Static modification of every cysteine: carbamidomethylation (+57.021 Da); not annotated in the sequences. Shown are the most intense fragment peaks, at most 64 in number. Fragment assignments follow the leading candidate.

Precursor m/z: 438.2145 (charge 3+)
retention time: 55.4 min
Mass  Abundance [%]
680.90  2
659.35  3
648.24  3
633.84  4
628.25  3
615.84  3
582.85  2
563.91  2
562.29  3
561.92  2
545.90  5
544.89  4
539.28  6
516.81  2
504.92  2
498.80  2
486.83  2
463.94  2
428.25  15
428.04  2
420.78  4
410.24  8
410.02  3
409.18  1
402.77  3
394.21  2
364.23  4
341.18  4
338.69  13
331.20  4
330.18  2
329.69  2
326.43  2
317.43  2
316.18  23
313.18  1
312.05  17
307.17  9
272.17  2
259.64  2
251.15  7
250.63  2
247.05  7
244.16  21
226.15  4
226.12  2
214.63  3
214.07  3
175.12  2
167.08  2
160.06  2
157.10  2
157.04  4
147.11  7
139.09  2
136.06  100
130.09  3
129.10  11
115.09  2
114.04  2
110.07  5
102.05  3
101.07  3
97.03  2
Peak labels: immonium Q 101.07; immonium E 102.05; immonium H 110.07; y1-H2O 129.10; y1-NH3 130.09; y1 147.11; y3-H2O(2+) 157.10; y4(2+) 214.63; y2-H2O 226.15; y2 244.16; b2 251.15; y3-H2O 313.18; b6-H3PO4(2+) 330.18; y3 331.20; b3 364.23; b7-H3PO4(2+) 394.21; y4-H2O 410.24; y4 428.25; y5-NH3 539.28; b5-H3PO4 562.29; b6-H3PO4 659.35
Call: LHLES(+79.97)PQPSPK [99%]
Modified residues: phosphorylation on S5
Monoisotopic mass: 1311.6224 Da
Bond coverage: 6 of 10
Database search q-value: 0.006
Protein match: Cdc42 effector protein 2 (Cdc42ep2, Q5PQP4)
Protein positions: 133-143
Organism: Rattus norvegicus
Residues the ladder does not order: L1-H2, E4-Q7

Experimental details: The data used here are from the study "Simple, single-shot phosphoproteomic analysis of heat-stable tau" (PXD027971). Species listed for the study: Macaca mulatta and Rattus norvegicus. The sample was digested using trypsin. Recorded on Q Exactive.